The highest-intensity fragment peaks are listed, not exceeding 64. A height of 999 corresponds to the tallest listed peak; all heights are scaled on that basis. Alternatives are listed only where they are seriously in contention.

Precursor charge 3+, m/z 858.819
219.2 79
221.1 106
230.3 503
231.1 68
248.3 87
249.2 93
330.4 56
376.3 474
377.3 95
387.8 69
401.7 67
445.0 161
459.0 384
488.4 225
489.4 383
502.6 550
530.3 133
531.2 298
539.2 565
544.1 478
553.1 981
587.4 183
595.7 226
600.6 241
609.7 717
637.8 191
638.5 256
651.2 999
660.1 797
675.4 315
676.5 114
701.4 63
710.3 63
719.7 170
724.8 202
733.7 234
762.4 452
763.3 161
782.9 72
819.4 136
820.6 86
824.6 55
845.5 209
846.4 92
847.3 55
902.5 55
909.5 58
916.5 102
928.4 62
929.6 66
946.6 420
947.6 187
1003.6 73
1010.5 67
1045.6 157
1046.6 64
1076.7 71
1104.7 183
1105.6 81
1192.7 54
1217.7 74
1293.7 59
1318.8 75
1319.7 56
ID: (tmt)-K(tmt)NTNSTLTFVTM(ox)SGELK(tmt), 99%
Calculated monoisotopic mass: 2573.4343 Da
Matched intensity: 50%
Bonds covered: 15 of 16
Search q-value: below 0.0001
Protein match: Phenazine biosynthesis-like domain-containing protein 2 (Pbld2, Q9CXN7)
Residues: 95-111
Protein's organism: Mus musculus
Precursor neutral mass: 2573.435 Da
Identified fragments: 376.3 is y1, 377.3 is y1 M+1, 401.7 is b3++, 459.0 is b4++, 489.4 is y2, 502.6 is b5++, 553.1 is b6++, 587.4 is b1, 609.7 is b7++, 660.1 is b8++, 675.4 is y4, 676.5 is y4 M+1, 701.4 is b2, 733.7 is b9++, 762.4 is y5, 763.3 is y5 M+1, 782.9 is b10++, 824.6 is b11-H2O++, 909.5 is y6, 916.5 is b4, 928.4 is y15-H2O++, 1003.6 is b5, 1010.5 is y7, 1076.7 is a6, 1104.7 is b6, 1105.6 is b6 M+1, 1217.7 is b7, 1318.8 is b8, 1319.7 is b8 M+1

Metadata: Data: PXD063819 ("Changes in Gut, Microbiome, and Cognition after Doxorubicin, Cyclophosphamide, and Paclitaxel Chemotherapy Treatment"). The analysed material came from Mus musculus. Protease: trypsin. Instrument = Orbitrap Eclipse. The fragment scans are low resolution (about ±0.5 m/z).